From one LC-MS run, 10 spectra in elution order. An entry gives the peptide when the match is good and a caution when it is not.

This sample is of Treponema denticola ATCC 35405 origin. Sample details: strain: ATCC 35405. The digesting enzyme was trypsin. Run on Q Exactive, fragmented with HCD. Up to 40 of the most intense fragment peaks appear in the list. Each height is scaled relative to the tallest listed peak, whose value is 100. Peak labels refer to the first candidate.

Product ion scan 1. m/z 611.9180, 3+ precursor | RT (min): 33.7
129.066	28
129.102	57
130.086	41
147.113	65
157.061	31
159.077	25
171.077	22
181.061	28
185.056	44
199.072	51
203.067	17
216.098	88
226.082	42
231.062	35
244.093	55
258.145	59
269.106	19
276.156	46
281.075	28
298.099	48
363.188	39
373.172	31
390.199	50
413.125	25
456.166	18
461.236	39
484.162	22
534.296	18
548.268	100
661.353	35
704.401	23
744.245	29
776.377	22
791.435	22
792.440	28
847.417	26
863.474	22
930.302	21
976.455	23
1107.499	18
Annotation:
- y1 +K, 147.113
- y2 +E, 276.156
- y3 +N, 390.199
- y4 +A, 461.236
- y5 +S, 548.268
- y6 +I, 661.353
- y7 +D, 776.377
- y8 +A, 847.417
- y9 +E, 976.455
- y10 +M, 1107.499
- b2 +NE, 244.093
- y1-18, 129.102
- y1-17, 130.086
- y2-18, 258.145
- y3-17, 373.172
- b2-18, 226.082
- a2, 216.098
- internal SA, 159.077
- internal HM, 269.106
- internal C[+57.0215]H, 298.099
- internal DC[+57.0215]H, 413.125
- internal ADC[+57.0215]H, 484.162
Ranking:
1. NEADC[+57.0215]HMEADISANEK - 99%
Cleavages seen: 11 of 15

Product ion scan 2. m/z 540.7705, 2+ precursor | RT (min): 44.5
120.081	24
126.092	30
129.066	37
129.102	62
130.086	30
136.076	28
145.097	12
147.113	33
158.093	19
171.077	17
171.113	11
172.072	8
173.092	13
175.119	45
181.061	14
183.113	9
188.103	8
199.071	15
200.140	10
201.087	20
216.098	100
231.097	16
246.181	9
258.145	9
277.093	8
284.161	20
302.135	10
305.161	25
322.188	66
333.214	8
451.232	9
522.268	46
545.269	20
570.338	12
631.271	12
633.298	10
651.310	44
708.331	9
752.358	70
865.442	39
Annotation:
- y1 +R, 175.119
- y2 +F, 322.188
- y3 +E, 451.232
- y4 +A, 522.268
- y5 +E, 651.310
- y6 +T, 752.358
- y7 +L, 865.442
- b2 +TN, 216.098
- y1-17, 158.093
- y2-17, 305.161
- y5-18, 633.298
- b2-17, 199.071
- a2, 188.103
- internal EA-28, 173.092
- internal EA, 201.087
- internal TE, 231.097
- internal TEA, 302.135
- imm(F), 120.081
Ranking:
1. TNLTEAEFR - 99%
Cleavages seen: 7 of 8

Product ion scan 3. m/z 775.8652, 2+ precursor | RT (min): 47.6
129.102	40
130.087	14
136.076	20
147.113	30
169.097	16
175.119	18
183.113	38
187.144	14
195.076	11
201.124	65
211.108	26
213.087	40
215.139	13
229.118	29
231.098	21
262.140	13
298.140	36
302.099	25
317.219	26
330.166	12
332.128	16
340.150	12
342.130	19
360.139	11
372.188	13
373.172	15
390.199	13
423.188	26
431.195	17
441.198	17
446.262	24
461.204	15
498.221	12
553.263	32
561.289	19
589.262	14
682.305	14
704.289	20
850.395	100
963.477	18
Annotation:
- y1 +K, 147.113
- y2 +D, 262.140
- y3 +Q, 390.199
- y4 +Y, 553.263
- y5 +E, 682.305
- y7 +PA, 850.395
- y8 +I, 963.477
- b2 +EV, 229.118
- y1-18, 129.102
- y1-17, 130.087
- y3-18, 372.188
- y3-17, 373.172
- b2-18, 211.108
- b3-18, 340.150
- b4-18, 441.198
- a2, 201.124
- a3, 330.166
- internal PA, 169.097
- internal ET-18, 213.087
- internal ET, 231.098
- internal PAE, 298.140
- internal ETE-18, 342.130
- internal ETE, 360.139
- internal PAEY, 461.204
- internal PAEYQ, 589.262
- internal PAEYQD, 704.289
- imm(Y), 136.076
Ranking:
1. EVETEIPAEYQDK - 99%
Cleavages seen: 8 of 12

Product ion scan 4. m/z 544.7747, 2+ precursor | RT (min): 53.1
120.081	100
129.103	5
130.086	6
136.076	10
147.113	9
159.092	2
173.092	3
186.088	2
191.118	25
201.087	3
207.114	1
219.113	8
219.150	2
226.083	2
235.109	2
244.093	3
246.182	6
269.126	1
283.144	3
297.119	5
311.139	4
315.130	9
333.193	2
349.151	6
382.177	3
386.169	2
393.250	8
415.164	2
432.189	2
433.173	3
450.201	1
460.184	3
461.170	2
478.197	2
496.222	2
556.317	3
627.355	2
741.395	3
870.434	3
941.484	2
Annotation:
- y1 +K, 147.113
- y2 +V, 246.182
- y3 +F, 393.250
- y4 +Y, 556.317
- y5 +A, 627.355
- y6 +N, 741.395
- y7 +E, 870.434
- b2 +FA, 219.113
- y1-18, 129.103
- y1-17, 130.086
- a2, 191.118
- internal AE-28, 173.092
- internal NA, 186.088
- internal AE, 201.087
- internal AY-28, 207.114
- internal EN-18, 226.083
- internal AY, 235.109
- internal EN, 244.093
- internal YF-28, 283.144
- internal AEN-18, 297.119
- internal YF, 311.139
- internal AEN, 315.130
- internal NAY, 349.151
- internal AYF, 382.177
- internal AENA, 386.169
- internal ENAY, 478.197
- internal NAYF, 496.222
- imm(F), 120.081
- imm(Y), 136.076
Ranking:
1. FAENAYFVK - 99%
Cleavages seen: 7 of 8

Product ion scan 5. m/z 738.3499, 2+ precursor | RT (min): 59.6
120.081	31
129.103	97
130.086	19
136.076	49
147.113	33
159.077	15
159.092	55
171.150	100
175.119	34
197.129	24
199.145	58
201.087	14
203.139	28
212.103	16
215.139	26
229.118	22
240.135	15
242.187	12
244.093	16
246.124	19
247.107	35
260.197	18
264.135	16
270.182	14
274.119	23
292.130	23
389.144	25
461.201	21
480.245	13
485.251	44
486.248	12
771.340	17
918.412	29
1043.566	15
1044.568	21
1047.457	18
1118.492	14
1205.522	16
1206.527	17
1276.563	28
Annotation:
- y1 +K, 147.113
- b2 +QY, 292.130
- y1-18, 129.103
- y1-17, 130.086
- y4-64, 480.245
- b2-18, 274.119
- b3-17, 389.144
- a2, 264.135
- imm(Y), 136.076
Ranking:
1. QYNLNDLASYM[+15.9949]K - 60%

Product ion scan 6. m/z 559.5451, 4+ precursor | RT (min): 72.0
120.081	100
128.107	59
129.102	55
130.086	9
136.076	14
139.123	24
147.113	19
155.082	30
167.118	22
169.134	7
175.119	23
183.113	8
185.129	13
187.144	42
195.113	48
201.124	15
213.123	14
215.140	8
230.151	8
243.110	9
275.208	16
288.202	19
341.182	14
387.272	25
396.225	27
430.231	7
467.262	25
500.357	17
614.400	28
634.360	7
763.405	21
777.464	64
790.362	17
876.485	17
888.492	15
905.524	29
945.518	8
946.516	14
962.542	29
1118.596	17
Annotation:
- y1 +K, 147.113
- y2 +K, 275.208
- y5 +EMV, 634.360
- y6 +E, 763.405
- y7 +I, 876.485
- y9 +NQ, 1118.596
- b4, 430.231
- b8, 790.362
- y1-18, 129.102
- y1-17, 130.086
Ranking:
1. KDSVTGSDLTINQIEEMVKK - 90%
Cleavages seen: 8 of 19

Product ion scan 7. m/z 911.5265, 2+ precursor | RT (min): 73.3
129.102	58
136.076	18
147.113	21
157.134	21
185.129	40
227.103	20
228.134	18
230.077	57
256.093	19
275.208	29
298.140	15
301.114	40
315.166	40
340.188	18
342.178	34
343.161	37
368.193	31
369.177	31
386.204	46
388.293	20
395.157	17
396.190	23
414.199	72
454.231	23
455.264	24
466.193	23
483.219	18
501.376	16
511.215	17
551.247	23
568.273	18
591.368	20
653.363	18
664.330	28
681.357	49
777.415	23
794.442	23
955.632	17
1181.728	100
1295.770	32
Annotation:
- y1 +K, 147.113
- y2 +K, 275.208
- y3 +I, 388.293
- y4 +I, 501.376
- y8, 955.632
- y10 +PE, 1181.728
- y10^2, 591.368
- y11 +N, 1295.770
- b3 +GGD, 230.077
- b4 +L, 343.161
- b5 +A, 414.199
- y1-18, 129.102
- b5-18, 396.190
- a4, 315.166
- a5, 386.204
- internal PEL, 340.188
- internal LNN, 342.178
- internal LNPE, 454.231
- internal LNNL, 455.264
- internal PELNN, 568.273
- internal PELNNL, 681.357
Ranking:
1. GGDLALNPELNNLIIKK - 99%
Cleavages seen: 10 of 16

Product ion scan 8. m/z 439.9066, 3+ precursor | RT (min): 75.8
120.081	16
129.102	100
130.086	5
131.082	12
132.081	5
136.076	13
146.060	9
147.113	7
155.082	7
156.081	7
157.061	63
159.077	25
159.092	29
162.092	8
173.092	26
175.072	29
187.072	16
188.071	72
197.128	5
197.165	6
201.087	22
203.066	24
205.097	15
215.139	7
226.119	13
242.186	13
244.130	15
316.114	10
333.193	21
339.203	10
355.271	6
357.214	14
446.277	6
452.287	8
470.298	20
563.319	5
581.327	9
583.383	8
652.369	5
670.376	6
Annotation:
- y1 +W, 205.097
- y2 +K, 333.193
- y3 +L, 446.277
- b2 +SD, 203.066
- a2, 175.072
- imm(W), 159.092
Ranking:
1. SDAELDKLLKW - 90%
Cleavages seen: 4 of 10

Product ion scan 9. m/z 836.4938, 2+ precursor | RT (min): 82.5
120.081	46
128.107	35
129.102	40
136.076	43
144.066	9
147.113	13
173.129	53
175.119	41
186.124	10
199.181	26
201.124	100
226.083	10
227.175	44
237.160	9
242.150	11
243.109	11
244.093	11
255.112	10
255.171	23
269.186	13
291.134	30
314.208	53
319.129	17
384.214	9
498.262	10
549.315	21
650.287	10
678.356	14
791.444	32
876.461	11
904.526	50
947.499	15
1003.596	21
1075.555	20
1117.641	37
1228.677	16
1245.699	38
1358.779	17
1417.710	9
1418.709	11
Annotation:
- y1 +R, 175.119
- y4 +NLF, 549.315
- y5 +E, 678.356
- y6 +L, 791.444
- y7 +I, 904.526
- y8 +V, 1003.596
- y9 +N, 1117.641
- y10 +Q, 1245.699
- y11 +I, 1358.779
- b2 +SL, 201.124
- b3 +L, 314.208
- y10-17, 1228.677
- a2, 173.129
- internal LL-28, 199.181
- internal EN-18, 226.083
- internal LL, 227.175
- internal IQ, 242.150
- internal QN, 243.109
- internal EN, 244.093
- imm(F), 120.081
Ranking:
1. SLLIQNVILENLFR - 99%
Cleavages seen: 10 of 13

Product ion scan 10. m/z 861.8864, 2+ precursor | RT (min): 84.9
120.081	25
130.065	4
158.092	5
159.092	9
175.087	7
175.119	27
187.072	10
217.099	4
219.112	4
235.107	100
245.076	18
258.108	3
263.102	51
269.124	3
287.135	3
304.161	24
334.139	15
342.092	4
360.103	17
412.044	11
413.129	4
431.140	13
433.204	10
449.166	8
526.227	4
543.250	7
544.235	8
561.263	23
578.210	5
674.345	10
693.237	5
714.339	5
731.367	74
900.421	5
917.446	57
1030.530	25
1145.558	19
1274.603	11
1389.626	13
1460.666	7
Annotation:
- y1 +R, 175.119
- y2 +E, 304.161
- y3 +E, 433.204
- y4 +Q, 561.263
- y5 +I, 674.345
- y6 +G, 731.367
- y7 +W, 917.446
- y8 +L, 1030.530
- y9 +D, 1145.558
- y10 +E, 1274.603
- y11 +D, 1389.626
- y12 +A, 1460.666
- b2 +DF, 263.102
- b3 +A, 334.139
- b4 +D, 449.166
- b5 +E, 578.210
- b6 +D, 693.237
- y1-17, 158.092
- y2-17, 287.135
- y4-18, 543.250
- y4-17, 544.235
- y6-17, 714.339
- y7-17, 900.421
- a2, 235.107
- internal AD, 187.072
- internal FA, 219.112
- internal DE, 245.076
- internal QE, 258.108
- internal DED-18, 342.092
- internal DED, 360.103
- internal ADED, 431.140
- imm(F), 120.081
- imm(W), 159.092
Ranking:
1. DFADEDLWGIQEER - 99%
Cleavages seen: 12 of 13